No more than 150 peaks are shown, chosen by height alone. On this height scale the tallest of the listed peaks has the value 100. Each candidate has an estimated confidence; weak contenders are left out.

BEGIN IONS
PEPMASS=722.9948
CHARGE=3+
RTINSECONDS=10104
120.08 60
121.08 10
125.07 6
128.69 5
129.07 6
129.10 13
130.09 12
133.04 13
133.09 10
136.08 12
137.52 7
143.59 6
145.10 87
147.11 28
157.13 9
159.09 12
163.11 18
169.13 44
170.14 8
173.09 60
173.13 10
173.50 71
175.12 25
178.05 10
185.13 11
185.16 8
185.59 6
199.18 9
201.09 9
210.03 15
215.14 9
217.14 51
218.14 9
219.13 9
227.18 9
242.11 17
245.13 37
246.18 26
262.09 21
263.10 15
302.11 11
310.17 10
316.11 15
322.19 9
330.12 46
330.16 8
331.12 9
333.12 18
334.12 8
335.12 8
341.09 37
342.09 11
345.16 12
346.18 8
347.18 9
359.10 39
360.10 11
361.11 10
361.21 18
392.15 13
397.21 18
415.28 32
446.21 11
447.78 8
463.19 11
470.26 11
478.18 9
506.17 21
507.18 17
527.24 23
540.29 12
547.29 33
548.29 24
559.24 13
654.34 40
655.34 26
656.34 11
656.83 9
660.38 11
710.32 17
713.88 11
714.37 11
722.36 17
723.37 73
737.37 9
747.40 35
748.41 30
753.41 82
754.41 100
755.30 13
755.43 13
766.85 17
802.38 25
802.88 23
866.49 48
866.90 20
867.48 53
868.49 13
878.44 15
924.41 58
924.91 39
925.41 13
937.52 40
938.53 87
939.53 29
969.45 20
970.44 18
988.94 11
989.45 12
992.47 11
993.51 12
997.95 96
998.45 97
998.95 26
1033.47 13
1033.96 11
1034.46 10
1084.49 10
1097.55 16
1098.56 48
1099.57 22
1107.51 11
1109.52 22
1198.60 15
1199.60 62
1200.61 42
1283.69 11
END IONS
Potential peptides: {"TAFDEAIAELDTLNEDSYK, carrying a sodium ion in place of a proton (+21.982 Da) at an undetermined site": "fairly confident"}
Protein's organism: Mus musculus
Measured neutral mass: 2165.963 Da
Matched peaks: 120.08 -> Imm-F, 121.08 -> Imm-F iso1, 129.10 -> y1-H2O, 130.09 -> y1-NH3, 136.08 -> Imm-Y, 145.10 -> a2, 147.11 -> y1, 173.09 -> b2, 310.17 -> y2, 316.11 -> int(DEA), 392.15 -> int(FDE), 397.21 -> y3, 463.19 -> int(AFDE), 710.32 -> y12²⁺, 766.85 -> y13²⁺, 802.38 -> y14²⁺, 802.88 -> y14²⁺ iso1, 866.90 -> y15²⁺, 924.41 -> y16²⁺, 924.91 -> y16²⁺ iso1, 925.41 -> y16²⁺ iso2, 969.45 -> y8, 988.94 -> y17-H2O²⁺, 997.95 -> y17²⁺, 998.45 -> y17²⁺ iso1, 998.95 -> y17²⁺ iso2, 1033.47 -> y18²⁺, 1084.49 -> y9

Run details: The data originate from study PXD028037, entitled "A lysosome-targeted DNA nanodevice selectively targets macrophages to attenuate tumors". Source organism: Mus musculus. Cells lysed in 4% sodium deoxycholate, reduced with DTT, alkylated with iodoacetamide, trypsin digested overnight, SDC removed by TFA precipitation, desalted on Oasis HLB µElution plate; LC-MS/MS on Orbitrap Fusion Lumos. The digest was prepared with trypsin. Peptides were fragmented with HCD and the spectra were recorded on Orbitrap Fusion Lumos.